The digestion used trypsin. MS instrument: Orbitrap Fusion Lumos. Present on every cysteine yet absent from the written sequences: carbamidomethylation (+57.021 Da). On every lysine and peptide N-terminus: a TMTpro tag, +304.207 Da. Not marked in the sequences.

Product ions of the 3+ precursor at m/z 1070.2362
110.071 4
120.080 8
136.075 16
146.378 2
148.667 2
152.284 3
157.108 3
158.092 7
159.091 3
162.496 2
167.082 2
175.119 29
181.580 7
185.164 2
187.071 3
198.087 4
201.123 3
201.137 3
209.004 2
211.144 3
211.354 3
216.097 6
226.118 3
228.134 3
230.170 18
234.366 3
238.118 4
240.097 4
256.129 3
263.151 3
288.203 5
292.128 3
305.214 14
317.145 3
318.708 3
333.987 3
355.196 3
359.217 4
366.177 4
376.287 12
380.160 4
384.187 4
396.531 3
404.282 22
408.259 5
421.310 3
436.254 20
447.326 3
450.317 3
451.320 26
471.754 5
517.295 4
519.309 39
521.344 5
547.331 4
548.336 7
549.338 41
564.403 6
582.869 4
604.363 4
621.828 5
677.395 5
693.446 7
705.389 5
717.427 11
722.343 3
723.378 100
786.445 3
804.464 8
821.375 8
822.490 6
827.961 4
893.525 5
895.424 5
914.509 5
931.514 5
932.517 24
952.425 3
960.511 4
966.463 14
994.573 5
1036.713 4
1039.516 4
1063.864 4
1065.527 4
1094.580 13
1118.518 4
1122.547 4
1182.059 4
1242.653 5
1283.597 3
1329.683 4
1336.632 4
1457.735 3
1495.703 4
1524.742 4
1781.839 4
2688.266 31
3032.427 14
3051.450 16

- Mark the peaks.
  [(451.320, "y1"), (564.403, "y2"), (693.446, "y3"), (822.490, "y4"), (893.525, "y5"), (994.573, "y6"), (436.254, "b1"), (549.338, "b2"), (717.427, "b4"), (804.464, "b5"), (932.517, "b6"), (1242.653, "b8"), (1329.683, "b9"), (1457.735, "b11"), (931.514, "y15-H2O^2"), (786.445, "b5-H2O"), (914.509, "b6-H2O"), (408.259, "a1"), (521.344, "a2"), (198.087, "internal SAG-H2O"), (216.097, "internal SAG"), (238.118, "internal PAS-H2O"), (256.129, "internal PAS"), (384.187, "internal PASQ"), (120.080, "imm F"), (136.075, "imm Y"), (305.214, "whole tag")]

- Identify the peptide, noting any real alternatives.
  MIPASQYFSAGETSVVELTAEELK
Confidence in the match: very strong, 99%
Lower-ranked matches: none found

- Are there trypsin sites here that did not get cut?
  Zero missed sites.

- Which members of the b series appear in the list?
  b1, b2, b4, b5, b6, b8, b9 and b11.

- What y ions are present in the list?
  y1, y2, y3, y4, y5 and y6.